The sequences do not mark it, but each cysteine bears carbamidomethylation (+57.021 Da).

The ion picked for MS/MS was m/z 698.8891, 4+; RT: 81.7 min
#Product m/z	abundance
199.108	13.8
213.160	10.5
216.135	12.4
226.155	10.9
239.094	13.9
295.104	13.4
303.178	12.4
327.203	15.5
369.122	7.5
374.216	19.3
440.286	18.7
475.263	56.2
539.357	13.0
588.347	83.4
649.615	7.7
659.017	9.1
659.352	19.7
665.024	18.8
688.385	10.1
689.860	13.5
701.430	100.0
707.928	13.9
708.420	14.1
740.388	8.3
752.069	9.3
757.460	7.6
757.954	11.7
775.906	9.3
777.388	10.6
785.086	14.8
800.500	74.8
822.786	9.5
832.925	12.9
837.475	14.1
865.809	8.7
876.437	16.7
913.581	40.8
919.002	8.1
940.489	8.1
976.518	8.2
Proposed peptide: TPKIVSSKDYCVTANSKLVIITAGAR (0.99)
Molecular formula: C122H210N34O38S
Calculated mass: 2791.5266 Da
Precursor error: +0.2 ppm
Intensity explained: 84%
Backbone bonds with an ion: 20 of 25
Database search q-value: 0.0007
Taxon: Mus musculus
Measured neutral mass: 2791.527 Da
Stretches of unproven order: T1-P2, S6-K8, G24-R26
What each peak is: b2 = 199.108, internal-IV = 213.160, internal-SK = 216.135, internal-PK = 226.155, y3 = 303.178, b3 = 327.203, y4 = 374.216, b4 = 440.286, y5 = 475.263, b5 = 539.357, y6 = 588.347, b18+++ = 665.024, b12++ = 689.860, y7 = 701.430, y14++ = 707.928, b13++ = 740.388, y21+++ = 752.069, y15++ = 757.460, b14++ = 775.906, y22+++ = 785.086, y8 = 800.500, y23+++ = 822.786, b15++ = 832.925, y16++ = 837.475, b16++ = 876.437, y9 = 913.581, y17++ = 919.002, b17++ = 940.489, y18++ = 976.518

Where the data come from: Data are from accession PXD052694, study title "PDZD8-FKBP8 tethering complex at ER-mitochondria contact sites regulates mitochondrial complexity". Taxonomy: Mus musculus. Proximity labeling with TurboID knocked into the endogenous Pdzd8 locus of mouse Neuro2a cells was used to identify proteins near PDZD8 at ER-mitochondria contact sites. Cells were labeled with biotin and biotinylated peptides were enriched and identified by LC-MS/MS. The sample: strain: Neuro2a; material: cells; genotype: Pdzd8-V5-TurboID knock-in; treatment: biotin; dose: 50 µM; time: 30 min; medium: DMEM complete; extract: streptavidin-enriched biotinylated peptides. Peptides were generated by digestion with trypsin. Tandem mass spectra were obtained on Q Exactive.